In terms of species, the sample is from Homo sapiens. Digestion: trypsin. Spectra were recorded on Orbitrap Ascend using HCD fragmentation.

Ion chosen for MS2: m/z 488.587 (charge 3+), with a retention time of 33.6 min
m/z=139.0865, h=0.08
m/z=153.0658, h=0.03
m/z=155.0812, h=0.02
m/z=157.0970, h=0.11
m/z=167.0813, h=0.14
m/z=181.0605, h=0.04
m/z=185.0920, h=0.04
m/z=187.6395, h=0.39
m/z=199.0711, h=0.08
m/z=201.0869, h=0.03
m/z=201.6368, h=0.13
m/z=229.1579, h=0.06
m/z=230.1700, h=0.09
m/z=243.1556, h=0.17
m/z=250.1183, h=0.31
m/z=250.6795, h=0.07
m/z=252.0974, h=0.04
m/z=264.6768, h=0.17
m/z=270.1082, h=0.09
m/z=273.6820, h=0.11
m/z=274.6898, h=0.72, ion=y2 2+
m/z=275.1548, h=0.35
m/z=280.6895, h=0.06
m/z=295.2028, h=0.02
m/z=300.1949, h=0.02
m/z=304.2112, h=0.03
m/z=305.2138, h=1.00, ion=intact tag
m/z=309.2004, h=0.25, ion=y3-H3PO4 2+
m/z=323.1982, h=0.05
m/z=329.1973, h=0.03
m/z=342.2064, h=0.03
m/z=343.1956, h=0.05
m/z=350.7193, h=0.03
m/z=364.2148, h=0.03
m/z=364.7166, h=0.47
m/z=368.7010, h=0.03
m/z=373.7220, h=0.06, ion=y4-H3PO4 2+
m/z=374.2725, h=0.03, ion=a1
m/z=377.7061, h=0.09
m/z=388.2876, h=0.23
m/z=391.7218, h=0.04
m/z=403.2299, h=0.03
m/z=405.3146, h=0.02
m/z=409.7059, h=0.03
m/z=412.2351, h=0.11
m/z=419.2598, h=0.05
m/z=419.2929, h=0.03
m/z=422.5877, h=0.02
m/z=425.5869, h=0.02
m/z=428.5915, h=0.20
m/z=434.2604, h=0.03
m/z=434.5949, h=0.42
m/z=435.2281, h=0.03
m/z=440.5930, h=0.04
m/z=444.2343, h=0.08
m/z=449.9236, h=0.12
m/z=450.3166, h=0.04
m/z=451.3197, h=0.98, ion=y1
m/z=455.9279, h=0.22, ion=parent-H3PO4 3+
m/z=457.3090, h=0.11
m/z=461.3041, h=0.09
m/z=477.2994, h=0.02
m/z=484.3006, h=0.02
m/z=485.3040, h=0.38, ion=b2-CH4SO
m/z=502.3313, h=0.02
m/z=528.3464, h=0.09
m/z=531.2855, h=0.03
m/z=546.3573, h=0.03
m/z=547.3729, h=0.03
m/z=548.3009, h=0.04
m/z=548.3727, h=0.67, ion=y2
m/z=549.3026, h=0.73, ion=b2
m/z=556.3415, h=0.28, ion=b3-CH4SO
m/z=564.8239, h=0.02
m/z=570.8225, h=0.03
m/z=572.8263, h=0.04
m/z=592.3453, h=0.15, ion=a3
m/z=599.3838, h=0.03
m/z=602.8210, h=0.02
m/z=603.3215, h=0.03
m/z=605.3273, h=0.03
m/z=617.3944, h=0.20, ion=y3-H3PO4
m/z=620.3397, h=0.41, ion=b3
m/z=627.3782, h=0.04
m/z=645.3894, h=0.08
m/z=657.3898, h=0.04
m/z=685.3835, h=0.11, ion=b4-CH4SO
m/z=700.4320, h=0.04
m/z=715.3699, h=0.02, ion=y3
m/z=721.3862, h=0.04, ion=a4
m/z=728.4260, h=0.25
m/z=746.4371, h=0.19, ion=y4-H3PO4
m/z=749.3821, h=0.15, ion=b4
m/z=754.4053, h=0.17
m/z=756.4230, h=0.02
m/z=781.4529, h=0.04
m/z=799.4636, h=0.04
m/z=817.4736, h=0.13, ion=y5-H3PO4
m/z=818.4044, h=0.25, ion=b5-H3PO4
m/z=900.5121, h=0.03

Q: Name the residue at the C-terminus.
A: It is lysine (K).

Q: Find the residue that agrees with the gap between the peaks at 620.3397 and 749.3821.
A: A gap of 129.0424 fits glutamate (E), residue mass 129.0426.

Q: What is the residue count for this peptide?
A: 7 residues long.

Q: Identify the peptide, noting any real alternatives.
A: [+304.2071]-PM[+15.9949]AES[+79.9663]PK[+304.2071], firm, 99%

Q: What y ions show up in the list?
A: y1, y2 and y3.

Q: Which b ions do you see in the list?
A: b2, b3 and b4.

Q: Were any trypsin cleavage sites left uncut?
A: Missed sites: 0.